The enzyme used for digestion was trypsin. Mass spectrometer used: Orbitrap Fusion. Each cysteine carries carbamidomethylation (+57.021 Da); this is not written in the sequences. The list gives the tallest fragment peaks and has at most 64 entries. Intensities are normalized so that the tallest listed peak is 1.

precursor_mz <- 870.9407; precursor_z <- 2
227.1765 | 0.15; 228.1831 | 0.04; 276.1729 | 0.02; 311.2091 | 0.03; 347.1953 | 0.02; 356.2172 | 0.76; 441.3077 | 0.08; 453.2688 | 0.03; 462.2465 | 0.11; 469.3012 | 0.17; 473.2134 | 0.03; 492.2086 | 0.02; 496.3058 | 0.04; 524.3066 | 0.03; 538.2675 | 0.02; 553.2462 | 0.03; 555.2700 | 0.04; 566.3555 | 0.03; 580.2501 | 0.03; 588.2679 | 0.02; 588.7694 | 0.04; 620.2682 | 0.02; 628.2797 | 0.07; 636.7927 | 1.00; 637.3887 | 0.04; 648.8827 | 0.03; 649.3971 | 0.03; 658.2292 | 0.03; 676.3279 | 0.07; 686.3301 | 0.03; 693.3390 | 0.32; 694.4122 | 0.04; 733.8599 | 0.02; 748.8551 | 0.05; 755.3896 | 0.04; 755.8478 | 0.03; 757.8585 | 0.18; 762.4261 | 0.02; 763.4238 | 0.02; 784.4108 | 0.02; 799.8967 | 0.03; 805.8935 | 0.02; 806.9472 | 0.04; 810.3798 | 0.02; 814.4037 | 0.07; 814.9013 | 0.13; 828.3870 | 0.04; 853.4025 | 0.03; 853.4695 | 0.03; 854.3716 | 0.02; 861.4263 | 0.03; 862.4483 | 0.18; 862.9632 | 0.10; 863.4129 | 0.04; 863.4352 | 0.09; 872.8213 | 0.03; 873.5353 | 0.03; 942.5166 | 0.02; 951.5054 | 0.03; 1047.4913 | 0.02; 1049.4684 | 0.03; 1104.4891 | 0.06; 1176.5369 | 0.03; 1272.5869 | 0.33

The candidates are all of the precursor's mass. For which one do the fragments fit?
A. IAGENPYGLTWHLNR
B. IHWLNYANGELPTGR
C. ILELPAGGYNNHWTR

(C)
Number of matched b and y ions: 1 for A, 2 for B and 15 for C.

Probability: 99%
Matched peaks: b2 (227.1765) | b3 (356.2172) | a4 (441.3077) | int LELP (453.2688) | y3 (462.2465) | b4 (469.3012) | b5 (566.3555) | y10^2 (588.2679) | y11-NH3^2 (628.2797) | y11^2 (636.7927) | b6 (637.3887) | y12^2 (693.3390) | b7 (694.4122) | y13-H2O^2 (748.8551) | y13^2 (757.8585) | y14-NH3^2 (805.8935) | y14^2 (814.4037) | y14^2+i (814.9013) | y8 (1047.4913) | y9 (1104.4891) | y11 (1272.5869)